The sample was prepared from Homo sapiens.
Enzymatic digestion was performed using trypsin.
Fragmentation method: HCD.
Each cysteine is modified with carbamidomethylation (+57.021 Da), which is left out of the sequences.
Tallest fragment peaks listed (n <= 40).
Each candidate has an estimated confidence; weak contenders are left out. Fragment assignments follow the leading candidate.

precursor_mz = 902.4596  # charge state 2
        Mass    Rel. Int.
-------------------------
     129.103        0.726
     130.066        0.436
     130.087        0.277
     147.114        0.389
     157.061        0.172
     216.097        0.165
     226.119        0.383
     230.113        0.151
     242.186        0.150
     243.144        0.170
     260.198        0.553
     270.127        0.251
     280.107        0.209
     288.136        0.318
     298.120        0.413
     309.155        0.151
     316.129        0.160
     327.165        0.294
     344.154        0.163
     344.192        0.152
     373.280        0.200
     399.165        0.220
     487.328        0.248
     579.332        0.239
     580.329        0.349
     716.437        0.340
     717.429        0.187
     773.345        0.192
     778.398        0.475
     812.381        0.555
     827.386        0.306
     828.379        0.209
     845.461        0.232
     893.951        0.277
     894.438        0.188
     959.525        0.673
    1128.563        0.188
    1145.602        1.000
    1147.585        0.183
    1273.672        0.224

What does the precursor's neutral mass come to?
The value is 1802.905 Da, the product of (m/z − 1.00728) and 2.

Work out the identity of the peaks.
147.114 y1 +K, 260.198 y2 +L, 373.280 y3 +I, 487.328 y4 +N, 716.437 y6 +TQ, 845.461 y7 +E, 959.525 y8 +N, 1145.602 y9 +W, 1273.672 y10 +K, 316.129 b2 +EW, 129.103 y1-H2O, 130.087 y1-NH3, 242.186 y2-H2O, 1128.563 y9-NH3, 298.120 b2-H2O, 399.165 b3-H2O, 827.386 b6-H2O, 828.379 b6-NH3, 288.136 a2, 893.951 precursor-NH3²⁺, 230.113 internal-TQ, 243.144 internal-NK, 344.192 internal-TNK

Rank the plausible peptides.
EWTNKWNETQNILK (near certain, 99%)

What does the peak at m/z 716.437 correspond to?
Identity of m/z 716.437: y6 - the last 6 residues (TQNILK), charge 1+.

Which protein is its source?
Kinesin-like protein KIF16B (KIF16B, Q96L93), residues 421 to 434.

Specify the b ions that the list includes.
b2.

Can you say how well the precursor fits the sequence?
The computed m/z is 902.4549; the error is therefore +5.3 ppm.